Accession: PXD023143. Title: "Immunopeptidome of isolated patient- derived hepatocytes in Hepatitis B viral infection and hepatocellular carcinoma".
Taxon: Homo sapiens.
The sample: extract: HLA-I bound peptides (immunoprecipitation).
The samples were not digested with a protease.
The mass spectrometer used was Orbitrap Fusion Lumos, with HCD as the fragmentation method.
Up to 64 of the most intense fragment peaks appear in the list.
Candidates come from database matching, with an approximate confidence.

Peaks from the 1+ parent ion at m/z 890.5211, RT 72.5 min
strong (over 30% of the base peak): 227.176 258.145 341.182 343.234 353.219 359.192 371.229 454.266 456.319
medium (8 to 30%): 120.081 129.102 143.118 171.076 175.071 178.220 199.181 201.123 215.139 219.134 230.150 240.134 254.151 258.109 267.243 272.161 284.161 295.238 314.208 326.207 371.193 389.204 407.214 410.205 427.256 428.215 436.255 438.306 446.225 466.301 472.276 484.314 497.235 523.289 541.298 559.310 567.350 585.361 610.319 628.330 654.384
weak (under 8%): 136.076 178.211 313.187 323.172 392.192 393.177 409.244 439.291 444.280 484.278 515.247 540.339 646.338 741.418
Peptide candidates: {"ILSGITSSL": "very high"}
PTMs: none | Calculated monoisotopic mass: 889.5120 Da | Precursor mass error: +2.0 ppm | Intensity explained: 54% | Bond coverage: 6 of 8 | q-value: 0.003 | From protein: Aquaporin-1 (AQP1, P29972) | Position in protein: 111-119 | Species: Homo sapiens | Order not fixed by the main ion series: S8-L9
Peak identities:
m/z 219.134: y2 +SL
m/z 407.214: y4 +TS
m/z 227.176: b2 +IL
m/z 314.208: b3 +S
m/z 371.229: b4 +G
m/z 484.314: b5 +I
m/z 585.361: b6 +T
m/z 201.123: y2-H2O
m/z 389.204: y4-H2O
m/z 559.310: y6-H2O
m/z 646.338: y7-H2O
m/z 353.219: b4-H2O
m/z 466.301: b5-H2O
m/z 567.350: b6-H2O
m/z 654.384: b7-H2O
m/z 741.418: b8-H2O
m/z 199.181: a2
m/z 343.234: a4
m/z 456.319: a5
m/z 240.134: internal LSG-H2O
m/z 254.151: internal GIT-H2O
m/z 258.145: internal LSG
m/z 272.161: internal GIT
m/z 359.192: internal SGIT